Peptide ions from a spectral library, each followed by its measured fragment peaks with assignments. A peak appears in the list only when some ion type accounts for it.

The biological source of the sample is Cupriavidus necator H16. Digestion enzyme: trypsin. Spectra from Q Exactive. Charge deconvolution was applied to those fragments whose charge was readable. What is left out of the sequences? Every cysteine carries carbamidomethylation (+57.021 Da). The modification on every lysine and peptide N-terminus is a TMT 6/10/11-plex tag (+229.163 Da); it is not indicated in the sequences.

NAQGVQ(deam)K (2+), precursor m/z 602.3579
101.072	9	imm. Q
230.172	34	cleaved tag
316.220	3	a1
344.215	10	b1
376.278	14	y1
387.258	4	a2
415.253	7	b2
505.321	5	y2
515.316	2	a3
543.312	7	b3
600.334	5	b4
604.389	3	y3
661.411	9	y4
671.404	2	a5
699.403	4	b5
772.444	2	y5-NH3
789.470	4	y5
828.445	4	b6
860.508	6	y6
1203.720	100	parent
Chance of being right: 99%